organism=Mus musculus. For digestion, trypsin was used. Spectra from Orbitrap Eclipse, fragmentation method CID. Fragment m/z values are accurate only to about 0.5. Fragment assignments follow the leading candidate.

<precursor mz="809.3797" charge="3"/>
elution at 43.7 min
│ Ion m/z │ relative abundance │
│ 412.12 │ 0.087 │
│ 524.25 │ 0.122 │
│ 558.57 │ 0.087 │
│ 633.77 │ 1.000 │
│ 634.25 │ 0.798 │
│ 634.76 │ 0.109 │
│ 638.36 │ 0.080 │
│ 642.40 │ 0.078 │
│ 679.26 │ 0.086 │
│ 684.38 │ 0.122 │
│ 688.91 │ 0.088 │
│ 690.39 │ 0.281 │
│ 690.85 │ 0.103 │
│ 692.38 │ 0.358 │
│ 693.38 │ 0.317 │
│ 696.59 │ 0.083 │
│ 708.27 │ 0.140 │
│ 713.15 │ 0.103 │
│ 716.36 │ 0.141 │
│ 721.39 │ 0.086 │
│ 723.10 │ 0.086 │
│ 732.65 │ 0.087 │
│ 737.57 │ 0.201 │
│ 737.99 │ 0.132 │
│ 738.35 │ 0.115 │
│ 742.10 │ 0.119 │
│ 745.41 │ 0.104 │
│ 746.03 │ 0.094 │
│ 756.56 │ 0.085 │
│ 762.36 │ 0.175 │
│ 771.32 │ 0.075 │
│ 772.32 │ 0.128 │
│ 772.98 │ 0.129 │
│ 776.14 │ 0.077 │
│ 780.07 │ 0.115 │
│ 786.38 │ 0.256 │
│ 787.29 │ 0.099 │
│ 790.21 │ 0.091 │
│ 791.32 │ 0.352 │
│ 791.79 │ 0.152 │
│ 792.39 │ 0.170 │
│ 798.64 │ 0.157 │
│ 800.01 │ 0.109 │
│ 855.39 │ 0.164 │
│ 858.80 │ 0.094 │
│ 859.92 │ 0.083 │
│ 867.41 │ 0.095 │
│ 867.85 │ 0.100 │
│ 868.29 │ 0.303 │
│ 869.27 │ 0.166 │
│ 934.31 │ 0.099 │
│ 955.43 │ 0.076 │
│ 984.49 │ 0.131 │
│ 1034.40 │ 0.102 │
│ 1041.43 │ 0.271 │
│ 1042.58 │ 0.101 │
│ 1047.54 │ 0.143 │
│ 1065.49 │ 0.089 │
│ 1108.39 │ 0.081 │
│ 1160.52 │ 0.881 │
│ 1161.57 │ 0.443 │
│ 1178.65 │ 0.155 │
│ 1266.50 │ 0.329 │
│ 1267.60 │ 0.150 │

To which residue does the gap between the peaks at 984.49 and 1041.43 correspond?
The gap comes to 56.94. The residue that fits is glycine (G), residue mass 57.02.

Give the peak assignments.
524.25 = b9^2 | 633.77 = y10^2 | 642.40 = y15^3 | 690.39 = y11^2 | 692.38 = y5 | 771.32 = b7 | 786.38 = b14^2 | 855.39 = y6 | 868.29 = b15^2 | 934.31 = b8 | 984.49 = y7 | 1034.40 = y17^2 | 1041.43 = y8 | 1042.58 = y8 iso1 | 1047.54 = b9 | 1160.52 = b10 | 1161.57 = b10 iso1 | 1266.50 = y10 | 1267.60 = y10 iso1

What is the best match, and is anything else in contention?
PNFSGHMYILPQGEYPEYQR
Confidence in the match: very high, 99%
Runners-up: none close

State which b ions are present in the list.
b7, b8, b9, b10, b14 and b15.

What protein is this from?
Gamma-crystallin S (Crygs, O35486), residues 53 to 72.

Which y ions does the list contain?
y5, y6, y7, y8, y10, y11, y15 and y17.